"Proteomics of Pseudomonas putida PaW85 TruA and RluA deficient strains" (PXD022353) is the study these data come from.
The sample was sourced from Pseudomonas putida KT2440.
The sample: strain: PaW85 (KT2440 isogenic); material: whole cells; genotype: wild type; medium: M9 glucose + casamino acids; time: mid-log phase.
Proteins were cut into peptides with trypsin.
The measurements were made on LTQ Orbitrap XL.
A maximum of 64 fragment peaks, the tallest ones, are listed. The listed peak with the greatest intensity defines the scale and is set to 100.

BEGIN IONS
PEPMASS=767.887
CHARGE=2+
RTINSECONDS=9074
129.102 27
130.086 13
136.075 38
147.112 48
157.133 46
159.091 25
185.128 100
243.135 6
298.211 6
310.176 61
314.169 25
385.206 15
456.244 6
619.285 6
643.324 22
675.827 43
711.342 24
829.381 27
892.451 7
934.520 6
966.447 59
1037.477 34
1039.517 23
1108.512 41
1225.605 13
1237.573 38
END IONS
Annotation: 185.128: b2, 310.176: y2, 966.447: y7, 147.112: y1, 157.133: a2, 675.827: y11^2, 1108.512: y9, 136.075: imm Y, 1237.573: y10, 1037.477: y8, 829.381: y6, 129.102: y1-H2O, 159.091: imm W, 314.169: AIE internal, 711.342: y12^2, 1039.517: b10, 643.324: y4, 385.206: AIEA internal, 1225.605: b11, 130.086: y1-NH3, 892.451: b9, 298.211: b3, 619.285: y10^2, 243.135: IE internal
Assignment: IAIEAAHADFWYK
How sure: very high, 99%
Formula: C74H103N17O19 | Monoisotopic mass: 1533.7616 Da | Bonds covered: 11 of 12 | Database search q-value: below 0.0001 | Protein match: Transketolase (tktA, Q88D62) | Location: 609-621 | Neutral mass: 1533.759 Da | Residues the ladder does not order: A8-D9